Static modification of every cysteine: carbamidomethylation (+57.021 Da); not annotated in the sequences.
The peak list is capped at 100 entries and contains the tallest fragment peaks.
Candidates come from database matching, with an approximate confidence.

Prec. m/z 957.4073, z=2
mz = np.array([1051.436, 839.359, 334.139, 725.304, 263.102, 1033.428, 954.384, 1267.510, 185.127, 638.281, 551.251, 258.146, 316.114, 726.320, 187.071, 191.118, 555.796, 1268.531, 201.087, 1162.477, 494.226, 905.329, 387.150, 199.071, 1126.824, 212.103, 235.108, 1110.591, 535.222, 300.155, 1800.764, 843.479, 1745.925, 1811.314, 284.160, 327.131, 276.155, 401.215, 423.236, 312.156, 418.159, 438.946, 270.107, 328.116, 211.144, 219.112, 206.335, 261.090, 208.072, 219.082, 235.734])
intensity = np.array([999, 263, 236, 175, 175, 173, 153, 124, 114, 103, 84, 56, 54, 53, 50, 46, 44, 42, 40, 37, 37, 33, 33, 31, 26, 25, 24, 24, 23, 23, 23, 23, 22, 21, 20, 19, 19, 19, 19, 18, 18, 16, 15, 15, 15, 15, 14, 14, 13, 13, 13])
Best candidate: IAFDAESEPN[Deamidated]NSSGSMEK - 90% or IAFDAESEPNN[Deamidated]SSGSMEK - 5%
Mods: deamidation on N10 | Formula: C78H120N20O34S | Matched intensity: 77% | Cleavages seen: 9 of 17 | Taxon: Homo sapiens | Order not fixed by the main ion series: I1-A2, F3-E6, S7-E8, N11-S12, S15-M16, E17-K18
Annotated peaks, assuming the first: 185.127 = b_2, 187.071 = internal-DA, 191.118 = internal-AF-CO, 201.087 = internal-AE, 219.112 = internal-AF, 235.108 = internal-FD-CO, 258.146 = y_2-H2O, 261.090 = internal-ME, 263.102 = internal-FD, 276.155 = y_2, 316.114 = internal-DAE, 327.131 = internal-PN[Deamidated]N, 334.139 = internal-AFD, 494.226 = y_4, 551.251 = y_5, 638.281 = y_6, 839.359 = y_8, 954.384 = y_9, 1033.428 = y_10-H2O, 1051.436 = y_10, 1162.477 = y_11-H2O, 1267.510 = y_12

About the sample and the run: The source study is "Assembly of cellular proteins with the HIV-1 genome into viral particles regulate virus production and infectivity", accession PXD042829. The material is from Homo sapiens. Sample details: strain: SupT1; material: Flag immunoprecipitate from cell lysate. Proteins were proteolysed with trypsin. The data come from Q Exactive. Where isotope peaks gave a fragment's charge, it was converted to its singly charged m/z.